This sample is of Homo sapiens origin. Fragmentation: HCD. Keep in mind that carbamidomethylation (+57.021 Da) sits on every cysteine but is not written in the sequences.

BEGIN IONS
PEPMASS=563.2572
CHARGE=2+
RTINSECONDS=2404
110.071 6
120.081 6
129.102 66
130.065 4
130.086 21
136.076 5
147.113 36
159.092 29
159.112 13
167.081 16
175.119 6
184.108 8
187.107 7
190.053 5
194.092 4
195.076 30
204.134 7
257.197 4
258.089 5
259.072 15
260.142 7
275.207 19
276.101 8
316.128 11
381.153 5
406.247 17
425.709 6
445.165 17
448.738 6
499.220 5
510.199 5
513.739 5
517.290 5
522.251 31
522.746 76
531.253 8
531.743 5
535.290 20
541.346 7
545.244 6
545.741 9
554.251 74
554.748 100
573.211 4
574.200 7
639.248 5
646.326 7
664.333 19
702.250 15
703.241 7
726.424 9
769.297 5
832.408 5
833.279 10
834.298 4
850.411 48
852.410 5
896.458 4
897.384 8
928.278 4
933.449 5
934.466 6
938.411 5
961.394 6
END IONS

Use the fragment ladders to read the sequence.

With a charge of 2+, the precursor at m/z 563.2572 amounts to 1124.500 Da as a neutral molecule.

y-ion ladder, read starting at the C-terminus, from H2O plus a proton (19.018):
y1 147.113: +128.095 = K
y2 275.207: +128.094 = K
y3 406.247: +131.040 = M
y4 535.290: +129.043 = E
y5 664.333: +129.043 = E
y6 850.411: +186.078 = W
Interval from the last y ion to the full peptide (MH+): 275.10 = maybe M(+15.99) + Q; order not shown

Combined: [275.10]WEEMKK. These steps give only the mass of each gap.

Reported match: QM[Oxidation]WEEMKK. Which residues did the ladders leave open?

Gap 275.10 -> QM[Oxidation] (275.094)
The peptide's calculated mass is 1124.499 Da.

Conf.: 0.99
Peaks accounted for:
147.113 → y1
275.207 → y2
406.247 → y3
535.290 → y4
664.333 → y5
850.411 → y6
425.709 → y6++
276.101 → b2
129.102 → y1-H2O
130.086 → y1-NH3
257.197 → y2-H2O
646.326 → y5-H2O
832.408 → y6-H2O
933.449 → y7-CH4SO
258.089 → b2-H2O
259.072 → b2-NH3
573.211 → b4-H2O
574.200 → b4-NH3
702.250 → b5-H2O
703.241 → b5-NH3
961.394 → b7-H2O
531.253 → p-CH4SO++
554.251 → p-H2O++
554.748 → p-NH3++
260.142 → internal MK
316.128 → internal WE
159.092 → W immonium